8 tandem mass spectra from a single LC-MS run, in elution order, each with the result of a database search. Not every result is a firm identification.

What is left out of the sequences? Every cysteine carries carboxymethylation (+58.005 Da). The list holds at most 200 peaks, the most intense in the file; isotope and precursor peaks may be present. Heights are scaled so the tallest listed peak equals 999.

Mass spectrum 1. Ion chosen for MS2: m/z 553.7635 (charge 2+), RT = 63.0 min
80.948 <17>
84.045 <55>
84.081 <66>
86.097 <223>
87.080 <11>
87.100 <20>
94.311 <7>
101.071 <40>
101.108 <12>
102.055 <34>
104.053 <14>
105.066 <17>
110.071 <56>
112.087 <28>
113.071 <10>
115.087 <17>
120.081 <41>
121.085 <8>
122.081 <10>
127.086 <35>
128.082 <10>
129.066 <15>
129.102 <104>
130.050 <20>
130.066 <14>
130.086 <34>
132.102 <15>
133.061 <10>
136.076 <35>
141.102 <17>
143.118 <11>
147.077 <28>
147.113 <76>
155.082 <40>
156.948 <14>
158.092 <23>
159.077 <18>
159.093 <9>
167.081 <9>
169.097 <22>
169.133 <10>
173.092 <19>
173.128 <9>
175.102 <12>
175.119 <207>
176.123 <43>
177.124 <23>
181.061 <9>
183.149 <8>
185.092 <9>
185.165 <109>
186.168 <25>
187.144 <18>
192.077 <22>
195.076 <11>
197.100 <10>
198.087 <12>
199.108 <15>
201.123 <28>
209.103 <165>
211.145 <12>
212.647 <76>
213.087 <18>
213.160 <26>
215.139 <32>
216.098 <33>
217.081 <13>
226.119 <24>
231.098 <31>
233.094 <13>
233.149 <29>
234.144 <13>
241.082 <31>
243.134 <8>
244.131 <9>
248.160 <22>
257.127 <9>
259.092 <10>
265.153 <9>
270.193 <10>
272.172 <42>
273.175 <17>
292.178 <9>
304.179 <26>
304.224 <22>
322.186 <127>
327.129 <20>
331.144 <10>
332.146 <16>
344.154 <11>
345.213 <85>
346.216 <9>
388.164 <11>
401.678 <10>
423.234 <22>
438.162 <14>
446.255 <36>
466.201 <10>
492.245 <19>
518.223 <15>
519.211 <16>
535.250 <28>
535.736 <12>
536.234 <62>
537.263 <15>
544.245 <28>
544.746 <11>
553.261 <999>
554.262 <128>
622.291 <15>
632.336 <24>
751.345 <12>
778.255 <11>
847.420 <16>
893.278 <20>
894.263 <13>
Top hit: EESQWTPTK selected as M+1
P(correct): 0.90
Elemental formula: C48H72N12O18
Calculated monoisotopic mass: 1104.5088 Da
Explained intensity: 39%
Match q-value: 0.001
Precursor neutral mass: 1105.512 Da (M+1 peak)
Peaks accounted for:
84.045: E-H2O immonium
84.081: K-NH3 immonium
101.071: Q immonium
101.108: K immonium
102.055: a1
129.102: y1-H2O
130.086: y1-NH3
147.113: y1
159.093: W immonium
231.098: a2
241.082: b2-H2O
248.160: y2
259.092: b2
345.213: y3
346.216: y3 isotope
446.255: y4
553.261: p++
632.336: y5
847.420: y7

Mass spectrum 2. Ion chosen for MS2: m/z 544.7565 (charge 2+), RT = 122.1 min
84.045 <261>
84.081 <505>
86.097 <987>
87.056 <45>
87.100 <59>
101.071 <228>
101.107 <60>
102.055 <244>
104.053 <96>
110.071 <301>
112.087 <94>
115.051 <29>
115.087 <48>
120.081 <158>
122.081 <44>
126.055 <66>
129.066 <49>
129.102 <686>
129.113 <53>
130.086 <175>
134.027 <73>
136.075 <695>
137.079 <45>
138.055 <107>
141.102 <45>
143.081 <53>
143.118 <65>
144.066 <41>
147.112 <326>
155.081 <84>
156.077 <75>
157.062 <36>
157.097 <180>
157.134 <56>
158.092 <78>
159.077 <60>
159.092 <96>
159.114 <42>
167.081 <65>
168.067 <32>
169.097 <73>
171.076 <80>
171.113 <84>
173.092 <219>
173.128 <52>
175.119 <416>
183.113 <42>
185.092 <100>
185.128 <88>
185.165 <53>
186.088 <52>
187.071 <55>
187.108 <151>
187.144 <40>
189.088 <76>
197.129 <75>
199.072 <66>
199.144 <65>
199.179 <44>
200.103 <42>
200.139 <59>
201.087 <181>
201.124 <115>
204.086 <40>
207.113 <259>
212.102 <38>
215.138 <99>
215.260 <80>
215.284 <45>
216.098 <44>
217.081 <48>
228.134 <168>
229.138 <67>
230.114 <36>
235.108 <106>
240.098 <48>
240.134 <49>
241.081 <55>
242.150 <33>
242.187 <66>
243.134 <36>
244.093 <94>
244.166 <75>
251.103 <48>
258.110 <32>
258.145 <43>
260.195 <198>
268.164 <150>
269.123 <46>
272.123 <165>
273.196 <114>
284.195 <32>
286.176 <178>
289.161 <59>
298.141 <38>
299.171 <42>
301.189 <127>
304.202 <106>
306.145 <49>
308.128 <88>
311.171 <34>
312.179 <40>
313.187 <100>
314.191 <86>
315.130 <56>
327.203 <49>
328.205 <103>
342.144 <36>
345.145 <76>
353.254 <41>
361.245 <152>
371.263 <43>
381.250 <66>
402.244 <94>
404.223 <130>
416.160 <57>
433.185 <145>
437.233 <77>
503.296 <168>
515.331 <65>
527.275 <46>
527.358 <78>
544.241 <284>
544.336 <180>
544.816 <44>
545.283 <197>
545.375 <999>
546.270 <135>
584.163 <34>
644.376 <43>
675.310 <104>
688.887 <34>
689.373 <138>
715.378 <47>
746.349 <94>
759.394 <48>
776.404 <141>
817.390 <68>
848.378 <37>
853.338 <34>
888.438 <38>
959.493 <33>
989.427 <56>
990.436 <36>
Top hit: VGDAAELPCR
P(correct): 0.90
Elemental formula: C44H73N13O17S
Calculated monoisotopic mass: 1087.4968 Da
Explained intensity: 24%
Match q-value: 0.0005
Precursor neutral mass: 1087.498 Da
Peaks accounted for:
84.045: E-H2O immonium
86.097: L/I immonium
87.100: L/I immonium isotope
102.055: E immonium
112.087: R-NH3 immonium
129.102: a2
129.113: R immonium
157.097: b2
158.092: y1-NH3
175.119: y1
244.093: internal-GDA
258.110: internal-DAA
272.123: b3
315.130: internal-GDAA
416.160: y3-NH3
433.185: y3
675.310: y5
746.349: y6
817.390: y7
989.427: y9
990.436: y9 isotope

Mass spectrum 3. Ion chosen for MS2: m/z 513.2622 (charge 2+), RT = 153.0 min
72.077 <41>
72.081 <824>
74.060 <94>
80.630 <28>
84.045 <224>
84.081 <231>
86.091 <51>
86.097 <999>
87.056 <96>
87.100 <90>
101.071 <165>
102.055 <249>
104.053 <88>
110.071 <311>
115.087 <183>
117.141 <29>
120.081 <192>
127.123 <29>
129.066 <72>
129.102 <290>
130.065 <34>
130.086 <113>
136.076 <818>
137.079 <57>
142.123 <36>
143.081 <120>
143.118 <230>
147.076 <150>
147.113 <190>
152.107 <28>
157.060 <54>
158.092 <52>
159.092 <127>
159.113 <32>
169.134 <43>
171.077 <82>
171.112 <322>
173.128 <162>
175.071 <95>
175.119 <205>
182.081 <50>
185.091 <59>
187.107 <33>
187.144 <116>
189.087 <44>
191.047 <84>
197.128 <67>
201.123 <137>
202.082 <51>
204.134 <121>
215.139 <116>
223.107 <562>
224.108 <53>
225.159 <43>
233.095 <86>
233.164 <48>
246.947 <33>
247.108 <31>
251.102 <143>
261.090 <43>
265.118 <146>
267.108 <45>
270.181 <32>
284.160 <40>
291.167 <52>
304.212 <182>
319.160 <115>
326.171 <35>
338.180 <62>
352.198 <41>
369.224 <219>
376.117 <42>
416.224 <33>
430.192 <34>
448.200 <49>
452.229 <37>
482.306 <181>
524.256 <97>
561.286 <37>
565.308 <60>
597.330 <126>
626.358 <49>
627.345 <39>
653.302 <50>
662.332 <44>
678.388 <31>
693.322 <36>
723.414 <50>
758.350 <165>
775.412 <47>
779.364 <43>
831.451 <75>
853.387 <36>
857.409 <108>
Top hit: SYLTLEN[+0.9840]GK
P(correct): 0.95
Elemental formula: C45H72N10O17
Calculated monoisotopic mass: 1024.5077 Da
Explained intensity: 40%
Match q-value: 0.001
Precursor neutral mass: 1024.510 Da
Peaks accounted for:
74.060: T immonium
84.045: E-H2O immonium
84.081: K-NH3 immonium
86.097: L/I immonium
87.100: L/I immonium isotope
102.055: E immonium
129.102: y1-H2O
130.086: y1-NH3
136.076: Y immonium
137.079: Y immonium isotope
147.113: y1
187.107: y2-NH3
204.134: y2
223.107: a2
224.108: a2 isotope
233.095: b2-H2O
251.102: b2
319.160: y3
430.192: y4-H2O
448.200: y4
561.286: y5
662.332: y6
775.412: y7

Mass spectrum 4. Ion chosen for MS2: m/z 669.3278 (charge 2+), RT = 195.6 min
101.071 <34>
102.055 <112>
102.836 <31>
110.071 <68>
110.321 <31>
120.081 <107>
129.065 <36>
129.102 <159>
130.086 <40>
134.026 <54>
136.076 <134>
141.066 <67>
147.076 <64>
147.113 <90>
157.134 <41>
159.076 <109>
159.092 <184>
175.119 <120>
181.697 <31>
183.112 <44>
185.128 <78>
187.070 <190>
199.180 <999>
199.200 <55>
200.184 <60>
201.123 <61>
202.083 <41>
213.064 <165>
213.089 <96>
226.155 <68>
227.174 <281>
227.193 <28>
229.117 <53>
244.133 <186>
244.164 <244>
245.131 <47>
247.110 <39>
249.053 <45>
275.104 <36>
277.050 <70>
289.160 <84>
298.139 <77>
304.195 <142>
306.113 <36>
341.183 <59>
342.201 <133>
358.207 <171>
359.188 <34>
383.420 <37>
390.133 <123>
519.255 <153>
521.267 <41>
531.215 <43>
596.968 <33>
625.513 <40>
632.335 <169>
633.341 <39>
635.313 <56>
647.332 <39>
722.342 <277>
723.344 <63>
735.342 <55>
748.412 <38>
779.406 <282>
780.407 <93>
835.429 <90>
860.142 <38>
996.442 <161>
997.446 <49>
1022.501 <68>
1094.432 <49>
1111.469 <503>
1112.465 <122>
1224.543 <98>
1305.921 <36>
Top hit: ILDCLSNYNPK
P(correct): 0.99
Elemental formula: C58H92N14O20S
Calculated monoisotopic mass: 1336.6333 Da
Explained intensity: 56%
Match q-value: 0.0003
Precursor neutral mass: 1336.641 Da
Peaks accounted for:
129.102: y1-H2O
130.086: y1-NH3
136.076: Y immonium
147.113: y1
183.112: internal-LS-H2O
199.180: a2
200.184: a2 isotope
201.123: internal-LS
202.083: internal-SN
226.155: y2-H2O
227.174: b2
229.117: internal-LD
244.164: y2
247.110: internal-CL-CO
249.053: internal-DC-CO
275.104: internal-CL
277.050: internal-DC
341.183: y3-NH3
342.201: b3
358.207: y3
390.133: internal-LDC
521.267: y4
635.313: y5
722.342: y6
723.344: y6 isotope
835.429: y7
996.442: y8
997.446: y8 isotope
1094.432: y9-NH3
1111.469: y9
1112.465: y9 isotope
1224.543: y10

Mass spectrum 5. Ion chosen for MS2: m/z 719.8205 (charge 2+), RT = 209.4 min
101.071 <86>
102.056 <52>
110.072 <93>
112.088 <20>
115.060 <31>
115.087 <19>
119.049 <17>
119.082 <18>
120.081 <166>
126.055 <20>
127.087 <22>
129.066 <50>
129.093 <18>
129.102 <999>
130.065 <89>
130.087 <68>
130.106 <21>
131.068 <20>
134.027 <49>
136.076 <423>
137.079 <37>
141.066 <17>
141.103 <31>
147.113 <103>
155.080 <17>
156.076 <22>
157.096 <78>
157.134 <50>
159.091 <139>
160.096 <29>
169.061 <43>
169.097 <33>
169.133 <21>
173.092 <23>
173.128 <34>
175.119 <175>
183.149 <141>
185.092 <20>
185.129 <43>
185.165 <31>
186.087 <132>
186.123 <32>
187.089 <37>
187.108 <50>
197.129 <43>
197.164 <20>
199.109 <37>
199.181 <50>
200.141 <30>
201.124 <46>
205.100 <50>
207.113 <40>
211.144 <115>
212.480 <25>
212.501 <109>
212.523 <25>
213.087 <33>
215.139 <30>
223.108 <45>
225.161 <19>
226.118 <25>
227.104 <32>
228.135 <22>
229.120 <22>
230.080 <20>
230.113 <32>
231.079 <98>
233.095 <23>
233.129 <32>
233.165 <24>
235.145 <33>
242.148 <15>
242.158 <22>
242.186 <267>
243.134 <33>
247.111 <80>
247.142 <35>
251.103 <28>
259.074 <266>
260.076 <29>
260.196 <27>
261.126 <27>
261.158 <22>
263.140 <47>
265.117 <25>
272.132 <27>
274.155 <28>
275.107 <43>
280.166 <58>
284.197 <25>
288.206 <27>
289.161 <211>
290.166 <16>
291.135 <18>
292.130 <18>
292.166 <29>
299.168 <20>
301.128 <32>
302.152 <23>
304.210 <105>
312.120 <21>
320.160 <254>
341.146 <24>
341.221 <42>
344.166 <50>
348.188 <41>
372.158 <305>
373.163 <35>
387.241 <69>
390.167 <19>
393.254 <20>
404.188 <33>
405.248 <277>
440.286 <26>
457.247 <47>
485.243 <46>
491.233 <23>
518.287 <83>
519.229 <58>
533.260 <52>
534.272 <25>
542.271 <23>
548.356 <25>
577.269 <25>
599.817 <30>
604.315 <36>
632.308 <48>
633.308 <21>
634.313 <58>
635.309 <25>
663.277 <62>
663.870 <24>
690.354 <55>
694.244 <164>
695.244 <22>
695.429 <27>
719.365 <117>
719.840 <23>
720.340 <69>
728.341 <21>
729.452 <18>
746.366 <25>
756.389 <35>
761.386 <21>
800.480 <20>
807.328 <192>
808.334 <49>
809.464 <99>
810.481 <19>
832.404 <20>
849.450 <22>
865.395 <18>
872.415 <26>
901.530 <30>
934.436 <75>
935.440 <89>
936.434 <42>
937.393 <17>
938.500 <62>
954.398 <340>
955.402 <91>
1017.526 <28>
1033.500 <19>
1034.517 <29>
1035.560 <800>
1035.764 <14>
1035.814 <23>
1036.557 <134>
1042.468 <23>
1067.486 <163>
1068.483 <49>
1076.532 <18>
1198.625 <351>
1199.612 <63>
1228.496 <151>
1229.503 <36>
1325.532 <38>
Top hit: LPCIFICEN[+0.9840]NR
P(correct): 0.98
Elemental formula: C61H95N15O21S2
Calculated monoisotopic mass: 1437.6268 Da
Explained intensity: 24%
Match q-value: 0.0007
Precursor neutral mass: 1437.626 Da
Peaks accounted for:
102.056: E immonium
112.088: R-NH3 immonium
120.081: F immonium
175.119: y1
183.149: a2
211.144: b2
272.132: y2-NH3
289.161: y2
290.166: y2 isotope
344.166: a3
372.158: b3
373.163: b3 isotope
404.188: y3
457.247: a4
485.243: b4
519.229: internal-PCIF
604.315: a5
632.308: b5
633.308: b5 isotope
663.277: y10++
694.244: y5
695.244: y5 isotope
807.328: y6
808.334: y6 isotope
954.398: y7
955.402: y7 isotope
1067.486: y8
1068.483: y8 isotope
1228.496: y9
1229.503: y9 isotope

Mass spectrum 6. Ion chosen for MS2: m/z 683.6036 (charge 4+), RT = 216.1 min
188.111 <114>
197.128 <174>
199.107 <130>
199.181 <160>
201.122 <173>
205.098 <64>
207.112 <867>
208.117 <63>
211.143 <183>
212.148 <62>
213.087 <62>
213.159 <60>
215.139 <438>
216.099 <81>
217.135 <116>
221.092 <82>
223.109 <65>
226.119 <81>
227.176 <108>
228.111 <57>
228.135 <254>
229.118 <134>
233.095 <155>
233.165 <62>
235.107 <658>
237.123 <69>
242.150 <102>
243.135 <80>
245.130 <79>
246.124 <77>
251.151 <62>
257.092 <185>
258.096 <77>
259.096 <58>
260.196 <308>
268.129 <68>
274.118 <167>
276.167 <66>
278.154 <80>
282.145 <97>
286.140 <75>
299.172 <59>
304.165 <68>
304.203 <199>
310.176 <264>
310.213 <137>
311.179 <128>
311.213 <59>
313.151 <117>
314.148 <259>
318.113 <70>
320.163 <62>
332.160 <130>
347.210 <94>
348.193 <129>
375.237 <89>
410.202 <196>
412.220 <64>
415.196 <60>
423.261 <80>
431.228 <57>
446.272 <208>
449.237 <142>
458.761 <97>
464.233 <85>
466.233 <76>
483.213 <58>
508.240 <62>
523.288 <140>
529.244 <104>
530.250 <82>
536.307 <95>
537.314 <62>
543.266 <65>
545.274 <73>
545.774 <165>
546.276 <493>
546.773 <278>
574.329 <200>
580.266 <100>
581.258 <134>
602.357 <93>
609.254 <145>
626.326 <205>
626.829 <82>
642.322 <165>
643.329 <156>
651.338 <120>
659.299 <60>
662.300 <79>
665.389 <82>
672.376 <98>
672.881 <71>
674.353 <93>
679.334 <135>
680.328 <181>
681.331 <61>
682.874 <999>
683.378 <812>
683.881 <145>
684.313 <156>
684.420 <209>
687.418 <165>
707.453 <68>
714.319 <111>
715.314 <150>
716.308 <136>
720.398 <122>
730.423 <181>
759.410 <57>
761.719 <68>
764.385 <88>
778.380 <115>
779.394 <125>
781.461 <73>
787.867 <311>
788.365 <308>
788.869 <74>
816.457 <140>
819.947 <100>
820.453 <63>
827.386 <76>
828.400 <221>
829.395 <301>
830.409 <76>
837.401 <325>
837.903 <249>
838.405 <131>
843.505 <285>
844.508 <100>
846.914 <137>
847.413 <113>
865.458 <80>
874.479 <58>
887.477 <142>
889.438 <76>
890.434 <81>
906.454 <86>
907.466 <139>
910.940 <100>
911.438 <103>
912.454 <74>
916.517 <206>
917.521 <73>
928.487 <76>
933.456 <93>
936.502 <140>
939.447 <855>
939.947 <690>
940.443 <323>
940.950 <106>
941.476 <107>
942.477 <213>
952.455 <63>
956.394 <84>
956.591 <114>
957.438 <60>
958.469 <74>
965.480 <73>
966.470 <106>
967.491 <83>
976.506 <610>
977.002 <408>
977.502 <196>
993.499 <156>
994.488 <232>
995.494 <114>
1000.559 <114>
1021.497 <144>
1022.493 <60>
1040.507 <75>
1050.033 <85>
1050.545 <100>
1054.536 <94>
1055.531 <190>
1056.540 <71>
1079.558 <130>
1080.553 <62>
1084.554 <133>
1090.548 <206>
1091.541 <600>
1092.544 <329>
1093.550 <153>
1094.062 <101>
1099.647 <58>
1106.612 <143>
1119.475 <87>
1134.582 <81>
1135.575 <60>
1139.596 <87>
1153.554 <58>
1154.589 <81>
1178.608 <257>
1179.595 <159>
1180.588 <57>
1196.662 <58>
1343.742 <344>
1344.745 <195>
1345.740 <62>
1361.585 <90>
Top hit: SFITPSFPTDGTHPFVIQMRPDLK
P(correct): 0.90
Elemental formula: C126H191N31O35S
Calculated monoisotopic mass: 2730.3840 Da
Explained intensity: 19%
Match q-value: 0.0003
Precursor neutral mass: 2730.385 Da
Peaks accounted for:
207.112: a2
208.117: a2 isotope
235.107: b2
260.196: y2
268.129: internal-TPS-H2O
286.140: internal-TPS
314.148: internal-PSF-H2O
332.160: internal-PSF
348.193: b3
431.228: b4-H2O
449.237: b4
651.338: y17+++
672.376: y11++
672.881: y11++ isotope
759.410: y6
761.719: y20+++
819.947: y14++
820.453: y14++ isotope
887.477: y7
967.491: y17-H2O++
976.506: y17++
977.002: y17++ isotope
977.502: y17++ 2nd isotope
1000.559: y8
1050.033: y18++
1084.554: y19-H2O++
1343.742: y11
1344.745: y11 isotope
1345.740: y11 2nd isotope

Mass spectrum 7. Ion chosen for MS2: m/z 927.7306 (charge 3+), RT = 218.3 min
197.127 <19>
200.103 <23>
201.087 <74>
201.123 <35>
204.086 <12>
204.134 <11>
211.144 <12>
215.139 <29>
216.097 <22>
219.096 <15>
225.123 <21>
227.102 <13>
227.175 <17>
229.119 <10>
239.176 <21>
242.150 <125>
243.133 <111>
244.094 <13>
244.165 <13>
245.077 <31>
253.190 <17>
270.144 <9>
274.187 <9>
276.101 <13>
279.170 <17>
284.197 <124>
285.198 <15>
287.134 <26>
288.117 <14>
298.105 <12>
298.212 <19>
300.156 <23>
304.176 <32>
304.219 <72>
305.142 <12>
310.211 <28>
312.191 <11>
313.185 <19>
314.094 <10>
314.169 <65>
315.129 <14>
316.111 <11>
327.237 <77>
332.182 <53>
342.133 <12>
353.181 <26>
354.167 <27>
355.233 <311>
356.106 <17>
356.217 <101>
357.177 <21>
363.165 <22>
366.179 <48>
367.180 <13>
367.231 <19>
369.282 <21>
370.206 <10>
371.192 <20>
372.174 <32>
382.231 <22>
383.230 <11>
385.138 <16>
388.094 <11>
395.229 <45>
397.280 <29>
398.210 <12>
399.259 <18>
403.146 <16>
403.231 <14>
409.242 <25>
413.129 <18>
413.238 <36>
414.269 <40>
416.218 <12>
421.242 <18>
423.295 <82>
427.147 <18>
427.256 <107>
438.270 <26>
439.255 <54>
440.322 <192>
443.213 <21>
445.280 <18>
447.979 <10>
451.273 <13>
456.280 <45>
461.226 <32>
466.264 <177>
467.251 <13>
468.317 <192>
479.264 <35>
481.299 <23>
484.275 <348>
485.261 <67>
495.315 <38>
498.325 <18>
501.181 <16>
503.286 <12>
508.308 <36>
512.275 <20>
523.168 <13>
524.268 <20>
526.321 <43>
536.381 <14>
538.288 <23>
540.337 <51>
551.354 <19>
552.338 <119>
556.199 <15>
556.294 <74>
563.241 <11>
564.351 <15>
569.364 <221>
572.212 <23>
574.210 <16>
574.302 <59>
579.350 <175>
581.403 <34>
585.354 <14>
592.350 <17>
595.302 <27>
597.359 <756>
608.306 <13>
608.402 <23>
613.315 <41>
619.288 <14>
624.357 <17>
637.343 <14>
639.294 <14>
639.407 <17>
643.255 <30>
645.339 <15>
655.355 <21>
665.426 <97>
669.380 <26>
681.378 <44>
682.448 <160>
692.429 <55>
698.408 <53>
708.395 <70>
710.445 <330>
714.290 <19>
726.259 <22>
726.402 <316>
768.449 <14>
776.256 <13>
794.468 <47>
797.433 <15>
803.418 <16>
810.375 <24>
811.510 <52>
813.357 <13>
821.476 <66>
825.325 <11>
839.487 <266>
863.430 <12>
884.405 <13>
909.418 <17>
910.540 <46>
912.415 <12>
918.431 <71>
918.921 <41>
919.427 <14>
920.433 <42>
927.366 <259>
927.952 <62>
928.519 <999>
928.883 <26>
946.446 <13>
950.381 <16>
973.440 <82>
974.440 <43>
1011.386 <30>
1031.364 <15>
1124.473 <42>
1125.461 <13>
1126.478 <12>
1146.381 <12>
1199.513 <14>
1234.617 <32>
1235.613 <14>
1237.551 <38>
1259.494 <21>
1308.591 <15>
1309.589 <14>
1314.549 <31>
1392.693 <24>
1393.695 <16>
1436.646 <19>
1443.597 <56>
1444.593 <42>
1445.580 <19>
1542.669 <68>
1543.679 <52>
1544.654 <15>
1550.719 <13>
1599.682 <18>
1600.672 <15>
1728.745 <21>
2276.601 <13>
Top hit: ALVLDCHYPEDEVGQEDEAESDIF
P(correct): 0.75
Precursor neutral mass: 2780.170 Da
Peaks accounted for:
279.170: y2
284.197: b3
285.198: b3 isotope
369.282: a4
397.280: b4
810.375: b7
973.440: b8
974.440: b8 isotope
1314.549: b11
1443.597: b12
1444.593: b12 isotope
1542.669: b13
1543.679: b13 isotope
1599.682: b14

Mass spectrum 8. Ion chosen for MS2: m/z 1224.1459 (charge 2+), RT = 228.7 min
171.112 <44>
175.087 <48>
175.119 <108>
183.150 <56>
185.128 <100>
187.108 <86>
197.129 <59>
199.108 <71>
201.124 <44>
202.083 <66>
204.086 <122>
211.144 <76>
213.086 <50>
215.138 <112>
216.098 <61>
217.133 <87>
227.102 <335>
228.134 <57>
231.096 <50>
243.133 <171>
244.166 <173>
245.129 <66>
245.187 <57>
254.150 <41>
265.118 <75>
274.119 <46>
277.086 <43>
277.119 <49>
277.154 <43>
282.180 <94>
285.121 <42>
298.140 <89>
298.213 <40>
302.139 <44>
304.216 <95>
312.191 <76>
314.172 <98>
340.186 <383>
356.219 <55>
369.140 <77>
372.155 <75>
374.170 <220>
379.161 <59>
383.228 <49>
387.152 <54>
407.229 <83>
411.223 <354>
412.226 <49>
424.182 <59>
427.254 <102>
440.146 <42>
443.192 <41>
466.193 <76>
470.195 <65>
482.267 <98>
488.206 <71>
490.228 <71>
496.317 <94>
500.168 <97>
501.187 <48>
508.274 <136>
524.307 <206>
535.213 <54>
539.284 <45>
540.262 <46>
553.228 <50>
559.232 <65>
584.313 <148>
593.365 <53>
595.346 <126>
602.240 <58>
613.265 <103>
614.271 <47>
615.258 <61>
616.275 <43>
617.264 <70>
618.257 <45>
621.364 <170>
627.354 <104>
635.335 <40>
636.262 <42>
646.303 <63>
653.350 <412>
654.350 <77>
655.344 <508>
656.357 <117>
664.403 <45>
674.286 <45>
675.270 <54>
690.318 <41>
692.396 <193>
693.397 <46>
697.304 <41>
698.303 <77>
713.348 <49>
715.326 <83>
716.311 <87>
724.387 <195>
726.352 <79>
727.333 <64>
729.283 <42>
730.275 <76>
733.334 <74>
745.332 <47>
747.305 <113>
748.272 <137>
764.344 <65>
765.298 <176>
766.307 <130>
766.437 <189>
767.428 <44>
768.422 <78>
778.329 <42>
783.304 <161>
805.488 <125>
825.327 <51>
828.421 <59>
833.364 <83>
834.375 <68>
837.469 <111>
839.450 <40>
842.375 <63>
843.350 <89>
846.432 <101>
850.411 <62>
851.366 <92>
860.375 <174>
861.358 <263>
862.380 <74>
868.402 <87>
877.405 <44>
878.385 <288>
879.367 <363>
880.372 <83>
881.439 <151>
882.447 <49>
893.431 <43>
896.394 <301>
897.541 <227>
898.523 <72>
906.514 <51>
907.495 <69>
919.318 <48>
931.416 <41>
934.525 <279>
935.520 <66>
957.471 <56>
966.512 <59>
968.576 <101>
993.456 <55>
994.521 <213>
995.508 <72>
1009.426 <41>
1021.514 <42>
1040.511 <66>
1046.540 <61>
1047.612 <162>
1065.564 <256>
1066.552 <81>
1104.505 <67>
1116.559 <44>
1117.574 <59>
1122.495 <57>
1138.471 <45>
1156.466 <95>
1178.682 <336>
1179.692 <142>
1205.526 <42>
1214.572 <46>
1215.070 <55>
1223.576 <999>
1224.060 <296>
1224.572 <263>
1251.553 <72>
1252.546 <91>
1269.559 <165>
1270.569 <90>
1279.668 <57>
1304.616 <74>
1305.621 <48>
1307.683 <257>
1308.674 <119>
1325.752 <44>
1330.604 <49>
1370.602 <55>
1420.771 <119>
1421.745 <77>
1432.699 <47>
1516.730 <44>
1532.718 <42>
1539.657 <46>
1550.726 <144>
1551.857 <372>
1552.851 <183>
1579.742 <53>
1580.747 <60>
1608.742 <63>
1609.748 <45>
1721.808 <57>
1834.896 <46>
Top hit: YTNSSTEIPEFPIAPEIALELL
P(correct): 0.70
Precursor neutral mass: 2446.277 Da
Peaks accounted for:
245.187: y2
265.118: b2
282.180: internal-PIA
298.140: internal-APE
298.213: internal-IAL
314.172: internal-EIA
340.186: internal-EIP
356.219: y3-H2O
374.170: internal-PEF
379.161: b3
411.223: internal-IAPE
412.226: internal-IAPE isotope
427.254: internal-EIAL
466.193: b4
508.274: internal-PIAPE
524.307: internal-PEIAL
535.213: b5-H2O
553.228: b5
636.262: b6-H2O
653.350: internal-PEIALE
654.350: internal-PEIALE isotope
655.344: internal-PEFPIA
765.298: b7-H2O
766.307: b7-H2O isotope
783.304: b7
868.402: a8
878.385: b8-H2O
879.367: b8-NH3
880.372: b8-NH3 isotope
896.394: b8
897.541: y8
968.576: y9
993.456: b9
1104.505: b10-H2O
1122.495: b10
1178.682: y11
1179.692: y11 isotope
1251.553: b11-H2O
1252.546: b11-NH3
1269.559: b11
1270.569: b11 isotope
1325.752: y12
1532.718: b14-H2O
1550.726: b14
1551.857: y14
1552.851: y14 isotope

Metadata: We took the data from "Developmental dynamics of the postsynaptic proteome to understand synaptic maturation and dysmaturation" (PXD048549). The study's record names Callithrix jacchus and Mus musculus. The sample: health: normal; time: adult; extract: postsynaptic density fraction. The protease used was trypsin. Spectra from Q Exactive HF-X, fragmentation method HCD.